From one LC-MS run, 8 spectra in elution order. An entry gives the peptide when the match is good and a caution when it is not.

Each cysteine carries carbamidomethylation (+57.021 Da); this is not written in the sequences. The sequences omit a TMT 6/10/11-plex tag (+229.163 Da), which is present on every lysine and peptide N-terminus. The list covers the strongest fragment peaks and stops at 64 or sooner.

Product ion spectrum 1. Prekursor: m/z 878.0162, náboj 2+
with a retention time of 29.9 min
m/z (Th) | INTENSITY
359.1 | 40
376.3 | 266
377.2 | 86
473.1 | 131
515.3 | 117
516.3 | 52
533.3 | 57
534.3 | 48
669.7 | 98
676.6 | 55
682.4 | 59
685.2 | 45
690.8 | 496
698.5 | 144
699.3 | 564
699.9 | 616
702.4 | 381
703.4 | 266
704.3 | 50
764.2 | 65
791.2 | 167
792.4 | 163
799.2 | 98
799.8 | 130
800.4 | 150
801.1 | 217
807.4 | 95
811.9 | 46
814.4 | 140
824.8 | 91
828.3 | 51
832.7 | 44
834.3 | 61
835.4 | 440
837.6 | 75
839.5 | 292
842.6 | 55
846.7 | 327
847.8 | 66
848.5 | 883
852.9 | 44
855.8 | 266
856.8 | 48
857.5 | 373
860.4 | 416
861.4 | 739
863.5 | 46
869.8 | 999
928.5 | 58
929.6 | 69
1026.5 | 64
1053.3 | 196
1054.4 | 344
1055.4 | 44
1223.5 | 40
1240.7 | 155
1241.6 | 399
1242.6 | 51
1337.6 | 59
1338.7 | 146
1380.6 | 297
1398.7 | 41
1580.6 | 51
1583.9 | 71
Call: ERPSQPEGLRK
Posterior probability: 98%
Peak annotations: 359.1: b1, 376.3: y1, 377.2: y1 isotope, 515.3: b2, 516.3: b2 isotope, 682.4: b4-NH3, 690.8: b10^2+, 699.3: b4, 702.4: y4, 814.4: y5-NH3, 869.8: parent-NH3^2+, 928.5: y6, 1053.3: b7, 1240.7: y9

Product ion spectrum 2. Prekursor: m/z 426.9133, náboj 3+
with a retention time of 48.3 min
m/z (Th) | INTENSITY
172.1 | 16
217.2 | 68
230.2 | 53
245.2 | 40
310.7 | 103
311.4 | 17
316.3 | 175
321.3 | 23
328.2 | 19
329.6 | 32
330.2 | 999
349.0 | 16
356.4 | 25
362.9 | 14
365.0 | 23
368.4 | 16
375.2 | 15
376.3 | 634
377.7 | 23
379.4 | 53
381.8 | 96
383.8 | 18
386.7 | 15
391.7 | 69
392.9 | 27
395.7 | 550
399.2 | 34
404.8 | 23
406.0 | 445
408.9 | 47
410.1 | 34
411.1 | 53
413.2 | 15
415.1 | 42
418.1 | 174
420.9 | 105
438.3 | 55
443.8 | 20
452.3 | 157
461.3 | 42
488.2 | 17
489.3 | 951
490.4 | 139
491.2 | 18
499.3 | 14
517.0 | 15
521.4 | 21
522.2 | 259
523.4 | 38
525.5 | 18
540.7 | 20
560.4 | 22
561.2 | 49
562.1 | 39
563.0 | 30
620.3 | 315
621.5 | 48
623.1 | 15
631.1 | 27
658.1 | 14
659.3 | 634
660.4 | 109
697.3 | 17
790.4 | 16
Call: no peptide assigned

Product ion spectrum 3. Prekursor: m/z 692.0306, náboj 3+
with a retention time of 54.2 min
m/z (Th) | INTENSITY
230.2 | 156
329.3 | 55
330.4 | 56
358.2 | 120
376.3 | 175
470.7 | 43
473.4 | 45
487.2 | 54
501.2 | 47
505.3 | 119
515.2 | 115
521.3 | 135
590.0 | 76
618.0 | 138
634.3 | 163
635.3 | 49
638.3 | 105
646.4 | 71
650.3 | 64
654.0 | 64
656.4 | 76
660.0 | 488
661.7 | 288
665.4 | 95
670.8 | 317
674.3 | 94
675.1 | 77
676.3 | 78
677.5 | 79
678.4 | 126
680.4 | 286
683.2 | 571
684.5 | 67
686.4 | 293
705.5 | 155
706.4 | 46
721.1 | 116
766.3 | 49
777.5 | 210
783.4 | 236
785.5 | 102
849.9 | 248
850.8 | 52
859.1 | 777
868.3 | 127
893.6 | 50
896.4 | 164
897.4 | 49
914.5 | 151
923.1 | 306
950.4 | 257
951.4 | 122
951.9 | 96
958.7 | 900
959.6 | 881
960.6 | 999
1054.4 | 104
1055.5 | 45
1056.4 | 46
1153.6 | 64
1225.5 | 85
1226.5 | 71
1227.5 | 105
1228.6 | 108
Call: QYYVLCNNREEK
Posterior probability: 99%
Peak annotations: 330.4: a1, 358.2: b1, 376.3: y1, 487.2: y2-H2O, 505.3: y2, 521.3: b2, 590.0: y7^2+, 634.3: y3, 635.3: y3 isotope, 646.4: y8^2+, 656.4: a3, 684.5: b3, 686.4: parent-H2O^3+, 721.1: b9^2+, 766.3: b4-NH3, 777.5: y10^2+, 783.4: b4, 785.5: b10^2+, 849.9: b11^2+ or y11-H2O^2+, 859.1: y11^2+, 896.4: b5, 897.4: b5 isotope, 1153.6: b7-NH3

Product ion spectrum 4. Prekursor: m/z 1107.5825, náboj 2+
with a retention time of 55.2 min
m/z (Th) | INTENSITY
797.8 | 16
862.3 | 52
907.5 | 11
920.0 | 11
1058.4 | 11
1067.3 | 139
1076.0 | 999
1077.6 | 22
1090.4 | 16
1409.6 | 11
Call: M(+15.99)DENRFVAVTSSNAAK
Posterior probability: 90%
Peak annotations: 862.3: y14^2+, 907.5: y7, 1077.6: y9

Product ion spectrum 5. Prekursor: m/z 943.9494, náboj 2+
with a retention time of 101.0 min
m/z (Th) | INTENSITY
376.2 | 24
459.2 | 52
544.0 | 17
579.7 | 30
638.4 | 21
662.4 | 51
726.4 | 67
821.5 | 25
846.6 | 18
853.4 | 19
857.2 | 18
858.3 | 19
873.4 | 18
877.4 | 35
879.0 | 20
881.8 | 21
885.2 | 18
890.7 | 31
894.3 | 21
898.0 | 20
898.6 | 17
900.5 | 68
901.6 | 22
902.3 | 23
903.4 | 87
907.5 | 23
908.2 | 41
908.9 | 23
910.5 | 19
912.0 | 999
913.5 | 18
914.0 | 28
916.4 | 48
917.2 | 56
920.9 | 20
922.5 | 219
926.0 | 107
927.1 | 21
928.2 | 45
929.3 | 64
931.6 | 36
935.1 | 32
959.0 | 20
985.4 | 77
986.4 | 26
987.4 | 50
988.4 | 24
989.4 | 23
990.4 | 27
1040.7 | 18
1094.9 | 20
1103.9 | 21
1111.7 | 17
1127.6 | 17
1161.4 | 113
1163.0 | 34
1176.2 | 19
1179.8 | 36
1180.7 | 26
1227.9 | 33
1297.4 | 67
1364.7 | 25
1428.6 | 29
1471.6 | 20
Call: NDGACVISDFGLSM(+15.99)R
Posterior probability: 90%
Peak annotations: 459.2: b2, 726.4: y6, 935.1: parent-H2O^2+, 1161.4: b9, 1428.6: y13

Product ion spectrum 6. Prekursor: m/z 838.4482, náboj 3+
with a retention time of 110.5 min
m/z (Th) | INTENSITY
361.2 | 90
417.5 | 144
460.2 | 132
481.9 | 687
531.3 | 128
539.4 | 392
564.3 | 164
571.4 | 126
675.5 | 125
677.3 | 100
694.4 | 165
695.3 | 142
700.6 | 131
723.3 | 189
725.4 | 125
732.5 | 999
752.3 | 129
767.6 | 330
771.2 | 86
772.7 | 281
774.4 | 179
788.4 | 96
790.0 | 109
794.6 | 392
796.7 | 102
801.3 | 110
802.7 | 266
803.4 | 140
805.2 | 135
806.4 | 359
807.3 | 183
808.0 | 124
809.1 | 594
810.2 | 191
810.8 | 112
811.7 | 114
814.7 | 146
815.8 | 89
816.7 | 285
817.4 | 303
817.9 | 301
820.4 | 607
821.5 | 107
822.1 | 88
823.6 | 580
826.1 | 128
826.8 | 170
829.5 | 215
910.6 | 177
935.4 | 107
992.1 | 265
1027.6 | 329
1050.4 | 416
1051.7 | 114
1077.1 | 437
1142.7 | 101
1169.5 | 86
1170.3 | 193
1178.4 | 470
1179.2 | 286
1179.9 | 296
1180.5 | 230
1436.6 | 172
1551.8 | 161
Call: MVAYLQDSALDDERLTSK
Posterior probability: 99%
Peak annotations: 361.2: b1, 417.5: y5^2+, 460.2: b2, 481.9: y6^2+, 531.3: b3, 539.4: y7^2+, 564.3: y3, 677.3: y4, 694.4: b4, 732.5: y11^2+, 767.6: b12-H2O^2+, 790.0: y12^2+, 935.4: b6, 992.1: y15^2+, 1027.6: y16^2+, 1050.4: b7, 1077.1: y17^2+, 1436.6: b11, 1551.8: b12

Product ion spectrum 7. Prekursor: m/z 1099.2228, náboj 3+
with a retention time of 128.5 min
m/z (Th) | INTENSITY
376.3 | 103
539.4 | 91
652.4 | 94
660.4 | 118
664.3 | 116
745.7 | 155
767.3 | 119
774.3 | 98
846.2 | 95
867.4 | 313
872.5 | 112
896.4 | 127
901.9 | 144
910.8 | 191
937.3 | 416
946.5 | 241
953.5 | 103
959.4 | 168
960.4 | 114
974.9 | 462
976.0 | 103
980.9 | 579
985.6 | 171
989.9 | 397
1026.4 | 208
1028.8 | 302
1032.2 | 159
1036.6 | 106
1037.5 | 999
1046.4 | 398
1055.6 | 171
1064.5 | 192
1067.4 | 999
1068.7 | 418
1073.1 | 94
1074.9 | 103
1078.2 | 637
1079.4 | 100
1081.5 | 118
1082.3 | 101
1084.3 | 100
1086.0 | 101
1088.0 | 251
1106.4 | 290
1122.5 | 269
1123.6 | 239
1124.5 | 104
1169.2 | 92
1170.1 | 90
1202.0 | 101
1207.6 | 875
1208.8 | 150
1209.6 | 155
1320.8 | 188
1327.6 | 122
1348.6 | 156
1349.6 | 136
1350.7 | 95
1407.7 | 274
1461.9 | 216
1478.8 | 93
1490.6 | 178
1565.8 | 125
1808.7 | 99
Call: VVEECLYPEPSAQQEVGACFLHFK
Posterior probability: 90%
Peak annotations: 376.3: y1, 539.4: b3-H2O, 660.4: y3, 959.4: b6, 960.4: b6 isotope, 974.9: y15^2+, 989.9: y23^3+, 1073.1: b17^2+, 1088.0: y17^2+, 1122.5: b7, 1123.6: b7 isotope, 1169.2: y18^2+, 1348.6: b9, 1349.6: b9 isotope

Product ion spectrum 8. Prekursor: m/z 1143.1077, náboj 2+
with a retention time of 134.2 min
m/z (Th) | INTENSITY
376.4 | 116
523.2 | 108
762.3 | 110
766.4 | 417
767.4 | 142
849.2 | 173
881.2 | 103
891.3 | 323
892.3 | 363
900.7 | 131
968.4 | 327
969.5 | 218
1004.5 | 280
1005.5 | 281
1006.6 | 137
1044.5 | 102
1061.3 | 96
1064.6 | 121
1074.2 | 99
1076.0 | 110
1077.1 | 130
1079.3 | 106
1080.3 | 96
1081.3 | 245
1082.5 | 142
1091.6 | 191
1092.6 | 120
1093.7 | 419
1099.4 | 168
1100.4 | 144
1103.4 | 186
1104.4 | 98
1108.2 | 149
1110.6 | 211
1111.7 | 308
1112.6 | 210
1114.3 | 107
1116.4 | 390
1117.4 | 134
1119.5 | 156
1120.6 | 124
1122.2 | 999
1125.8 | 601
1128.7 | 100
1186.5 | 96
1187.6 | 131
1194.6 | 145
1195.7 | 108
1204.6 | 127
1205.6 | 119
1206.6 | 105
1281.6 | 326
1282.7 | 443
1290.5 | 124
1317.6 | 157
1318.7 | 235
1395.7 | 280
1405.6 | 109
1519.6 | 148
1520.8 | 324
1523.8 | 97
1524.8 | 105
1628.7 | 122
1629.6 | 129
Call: MSNSLEISLISDNEFK
Posterior probability: 99%
Peak annotations: 376.4: y1, 523.2: y2, 762.3: b5, 766.4: y4, 767.4: y4 isotope, 881.2: y5, 891.3: b6, 968.4: y6, 969.5: y6 isotope, 1004.5: b7, 1081.3: y7, 1082.5: y7 isotope, 1091.6: b8, 1092.6: b8 isotope, 1186.5: b9-H2O, 1187.6: b9-NH3, 1194.6: y8, 1195.7: y8 isotope, 1204.6: b9, 1205.6: b9 isotope, 1281.6: y9, 1317.6: b10, 1519.6: b12, 1523.8: y11, 1524.8: y11 isotope

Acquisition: The sample derives from Mus musculus. The sample: strain: C57BL/6J background; material: hippocampus; time: postnatal day 20; extract: total proteome (phospho-enrichment flow-through), high-pH reversed-phase fraction; tmt mix: 5 control and 5 Ndr1/2 double knockout hippocampi; fraction: high-pH fraction 4. Enzymatic digestion was performed using trypsin. Precursors were fragmented using CID; instrument: Orbitrap Eclipse. Fragment tolerance: 0.5 m/z.